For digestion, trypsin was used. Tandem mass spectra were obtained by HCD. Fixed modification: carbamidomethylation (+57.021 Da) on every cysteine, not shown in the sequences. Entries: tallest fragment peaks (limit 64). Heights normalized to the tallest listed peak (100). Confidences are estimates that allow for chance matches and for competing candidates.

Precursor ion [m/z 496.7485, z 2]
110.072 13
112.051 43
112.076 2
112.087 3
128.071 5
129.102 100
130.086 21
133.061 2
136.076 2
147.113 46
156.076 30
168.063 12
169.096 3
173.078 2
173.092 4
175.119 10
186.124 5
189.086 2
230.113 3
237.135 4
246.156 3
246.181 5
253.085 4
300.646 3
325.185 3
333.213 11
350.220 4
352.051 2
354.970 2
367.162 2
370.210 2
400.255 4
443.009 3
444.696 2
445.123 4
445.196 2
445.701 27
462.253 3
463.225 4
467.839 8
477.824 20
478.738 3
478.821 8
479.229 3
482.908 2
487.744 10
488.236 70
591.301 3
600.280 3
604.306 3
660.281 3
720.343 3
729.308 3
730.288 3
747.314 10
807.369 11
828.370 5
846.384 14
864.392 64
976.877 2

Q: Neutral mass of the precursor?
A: From (m/z − 1.00728) × 2 we get 991.482 Da.

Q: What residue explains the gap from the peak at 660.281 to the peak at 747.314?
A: The step is 87.033; serine (S) has residue mass 87.032 and matches it.

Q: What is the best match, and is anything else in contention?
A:
* KGSEQ[Deamidated]ESVK (99%)

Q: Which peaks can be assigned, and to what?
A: 147.113 (y_1), 246.181 (y_2), 333.213 (y_3), 462.253 (y_4), 591.301 (y_5), 720.343 (y_6), 807.369 (y_7), 864.392 (y_8), 186.124 (b_2), 660.281 (b_6), 747.314 (b_7), 846.384 (b_8), 129.102 (y_1-H2O), 130.086 (y_1-NH3), 169.096 (b_2-NH3), 729.308 (b_7-H2O), 730.288 (b_7-NH3), 828.370 (b_8-H2O), 487.744 (prec-H2O++), 488.236 (prec-NH3++), 445.196 (internal-Q[Deamidated]ESV)

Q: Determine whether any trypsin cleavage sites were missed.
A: Uncut after K1; total 1.

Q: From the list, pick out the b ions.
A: b2, b6, b7 and b8.